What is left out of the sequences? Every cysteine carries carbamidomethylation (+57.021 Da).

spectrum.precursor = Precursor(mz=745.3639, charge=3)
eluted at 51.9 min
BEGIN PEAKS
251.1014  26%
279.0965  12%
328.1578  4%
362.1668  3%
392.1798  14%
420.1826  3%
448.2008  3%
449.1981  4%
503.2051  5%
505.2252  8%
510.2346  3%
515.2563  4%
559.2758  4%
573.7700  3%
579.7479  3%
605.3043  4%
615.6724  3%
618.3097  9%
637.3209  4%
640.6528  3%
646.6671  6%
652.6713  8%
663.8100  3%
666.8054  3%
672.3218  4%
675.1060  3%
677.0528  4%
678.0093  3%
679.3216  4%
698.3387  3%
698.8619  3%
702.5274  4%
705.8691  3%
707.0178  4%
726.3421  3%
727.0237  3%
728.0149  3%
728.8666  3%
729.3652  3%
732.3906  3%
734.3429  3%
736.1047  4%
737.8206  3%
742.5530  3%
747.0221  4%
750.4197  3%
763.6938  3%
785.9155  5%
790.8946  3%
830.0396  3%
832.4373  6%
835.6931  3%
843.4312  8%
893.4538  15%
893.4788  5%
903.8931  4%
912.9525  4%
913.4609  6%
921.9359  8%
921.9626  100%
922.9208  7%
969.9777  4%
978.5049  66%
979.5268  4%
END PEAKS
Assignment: DYIGTDLIHTDGTTLLGADDK (very likely)
Theoretical neutral mass: 2233.0750 Da
Precursor error: -2.3 ppm
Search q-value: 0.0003
Source protein: Peptidase T (NEF87_000670, A0ABY6HLJ0)
Taxon: Candidatus Lokiarchaeum
Neutral mass: 2233.070 Da
Residues whose order the peaks leave open: T5-L7, H9-T13, T14-L15, A18-K21
Annotated peaks:
BEGIN PEAKS
251.1014  26% (a2)
279.0965  12% (b2)
328.1578  4% (unassigned)
362.1668  3% (unassigned)
392.1798  14% (b3)
420.1826  3% (unassigned)
448.2008  3% (y4)
449.1981  4% (b4)
503.2051  5% (unassigned)
505.2252  8% (y5)
510.2346  3% (unassigned)
515.2563  4% (unassigned)
559.2758  4% (unassigned)
573.7700  3% (unassigned)
579.7479  3% (unassigned)
605.3043  4% (unassigned)
615.6724  3% (unassigned)
618.3097  9% (y6)
637.3209  4% (unassigned)
640.6528  3% (unassigned)
646.6671  6% (unassigned)
652.6713  8% (y19³⁺)
663.8100  3% (y13-NH3²⁺)
666.8054  3% (unassigned)
672.3218  4% (y13²⁺)
675.1060  3% (unassigned)
677.0528  4% (unassigned)
678.0093  3% (unassigned)
679.3216  4% (unassigned)
698.3387  3% (unassigned)
698.8619  3% (unassigned)
702.5274  4% (unassigned)
705.8691  3% (unassigned)
707.0178  4% (y20³⁺)
726.3421  3% (unassigned)
727.0237  3% (unassigned)
728.0149  3% (unassigned)
728.8666  3% (y14²⁺)
729.3652  3% (y14²⁺ iso1)
732.3906  3% (unassigned)
734.3429  3% (unassigned)
736.1047  4% (unassigned)
737.8206  3% (unassigned)
742.5530  3% (unassigned)
747.0221  4% (unassigned)
750.4197  3% (unassigned)
763.6938  3% (unassigned)
785.9155  5% (unassigned)
790.8946  3% (unassigned)
830.0396  3% (unassigned)
832.4373  6% (y8)
835.6931  3% (unassigned)
843.4312  8% (unassigned)
893.4538  15% (y17²⁺)
893.4788  5% (unassigned)
903.8931  4% (unassigned)
912.9525  4% (y18-H2O²⁺)
913.4609  6% (y18-H2O²⁺ iso1)
921.9359  8% (unassigned)
921.9626  100% (y18²⁺)
922.9208  7% (unassigned)
969.9777  4% (y19-NH3²⁺)
978.5049  66% (y19²⁺)
979.5268  4% (unassigned)
END PEAKS

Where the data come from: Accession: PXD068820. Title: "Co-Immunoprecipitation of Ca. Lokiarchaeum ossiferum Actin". The sample analysed here came from Candidatus Lokiarchaeum ossiferum. Recorded for this sample: material: formaldehyde-crosslinked cell lysate; treatment: IgG beads (control); extract: immunoprecipitation, on-bead digest. Digestion was done with trypsin. The data come from timsTOF HT.